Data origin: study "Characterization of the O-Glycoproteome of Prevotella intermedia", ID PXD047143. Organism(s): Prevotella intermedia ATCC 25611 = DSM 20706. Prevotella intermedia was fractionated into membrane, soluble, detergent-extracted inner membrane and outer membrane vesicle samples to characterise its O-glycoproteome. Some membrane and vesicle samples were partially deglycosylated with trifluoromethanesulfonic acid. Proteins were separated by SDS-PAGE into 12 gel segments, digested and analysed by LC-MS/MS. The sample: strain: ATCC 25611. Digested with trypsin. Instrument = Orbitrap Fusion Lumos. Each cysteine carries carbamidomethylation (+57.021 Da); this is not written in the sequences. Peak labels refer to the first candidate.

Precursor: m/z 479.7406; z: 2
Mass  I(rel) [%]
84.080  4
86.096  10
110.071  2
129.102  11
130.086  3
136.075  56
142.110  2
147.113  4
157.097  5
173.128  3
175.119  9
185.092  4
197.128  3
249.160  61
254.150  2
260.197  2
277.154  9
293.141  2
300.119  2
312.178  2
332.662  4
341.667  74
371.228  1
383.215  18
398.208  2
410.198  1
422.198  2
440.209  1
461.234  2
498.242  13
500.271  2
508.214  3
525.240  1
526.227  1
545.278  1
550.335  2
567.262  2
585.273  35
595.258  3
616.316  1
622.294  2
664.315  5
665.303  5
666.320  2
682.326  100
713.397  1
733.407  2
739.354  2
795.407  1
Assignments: immonium L/I (86.096) | immonium H (110.071) | immonium Y (136.075) | internal PS-CO (157.097) | y1 (175.119) | internal PS (185.092) | a2 (249.160) | b2 (277.154) | y5(2+) (293.141) | internal PSD (300.119) | y2 (312.178) | y6-H2O(2+) (332.662) | y6(2+) (341.667) | y3 (383.215) | y7(2+) (398.208) | b4 (461.234) | y4 (498.242) | internal PSDAH (508.214) | y5-H2O (567.262) | y5 (585.273) | y6-H2O (664.315) | y6-NH3 (665.303) | y6 (682.326) | y7 (795.407)
Potential peptides:
  YLPSDAHR (prob. 99%)
Chemical formula: C42H63N13O13 | Intensity explained: 88% | Cleavages seen: 7 of 7 | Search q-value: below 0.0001 | Residues the ladder does not order: none